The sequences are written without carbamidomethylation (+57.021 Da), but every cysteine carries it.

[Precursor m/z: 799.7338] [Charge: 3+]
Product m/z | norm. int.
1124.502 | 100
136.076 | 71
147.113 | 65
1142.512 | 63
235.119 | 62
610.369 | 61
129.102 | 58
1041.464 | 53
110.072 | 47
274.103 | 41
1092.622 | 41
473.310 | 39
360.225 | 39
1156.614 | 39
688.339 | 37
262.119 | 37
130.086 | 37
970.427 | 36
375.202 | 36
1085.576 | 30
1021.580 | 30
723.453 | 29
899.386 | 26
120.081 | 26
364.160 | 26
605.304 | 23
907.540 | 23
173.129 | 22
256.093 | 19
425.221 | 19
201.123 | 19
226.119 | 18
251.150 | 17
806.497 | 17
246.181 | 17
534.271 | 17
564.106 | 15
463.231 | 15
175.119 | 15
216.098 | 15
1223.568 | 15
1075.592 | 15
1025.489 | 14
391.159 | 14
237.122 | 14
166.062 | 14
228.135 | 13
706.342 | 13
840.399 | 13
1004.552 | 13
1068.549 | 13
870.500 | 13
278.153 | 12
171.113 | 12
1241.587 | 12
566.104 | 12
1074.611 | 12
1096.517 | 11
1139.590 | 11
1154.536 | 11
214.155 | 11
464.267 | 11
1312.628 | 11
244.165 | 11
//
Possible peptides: {"GDTYPHEVAATVANTM(ox)IHLNVK": "99%"}
Mods: oxidation on M16
Elemental formula: C104H165N29O34S
Bond coverage: 13 of 21
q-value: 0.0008
Precursor neutral mass: 2396.180 Da
Residues whose order the peaks leave open: G1-T3, Y4-V8, N14-M16
Peak assignments: 110.072 [imm H] | 129.102 [y1-18] | 130.086 [y1-17] | 136.076 [imm Y] | 147.113 [y1] | 171.113 [internal VA] | 173.129 [internal TV-28] | 201.123 [internal TV] | 216.098 [internal NT] | 228.135 [internal LN] | 235.119 [internal PH] | 246.181 [y2] | 251.150 [internal IH] | 256.093 [b3-18] | 274.103 [b3] | 360.225 [y3] | 364.160 [internal PHE] | 463.231 [internal PHEV] | 473.310 [y4] | 534.271 [internal PHEVA] | 605.304 [internal PHEVAA] | 610.369 [y5] | 723.453 [y6] | 899.386 [b8] | 907.540 [y8-64] | 970.427 [b9] | 1021.580 [y9-64] | 1041.464 [b10] | 1068.549 [y9-17] | 1085.576 [y9] | 1092.622 [y10-64] | 1124.502 [b11-18] | 1139.590 [y10-17] | 1142.512 [b11] | 1156.614 [y10] | 1223.568 [b12-18] | 1241.587 [b12] | 1312.628 [b13]

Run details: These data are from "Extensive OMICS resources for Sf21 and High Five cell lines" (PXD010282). The study covers Spodoptera frugiperda and Trichoplusia ni. Conditions of this sample: strain: Sf21; material: cells; extract: tryptic peptides, high pH reversed-phase prefractionated; method: MaxQuant Andromeda peak list, HCD FTMS. The peptides result from digestion with trypsin. Fragment peaks have been charge-reduced to 1+ wherever their charge could be determined.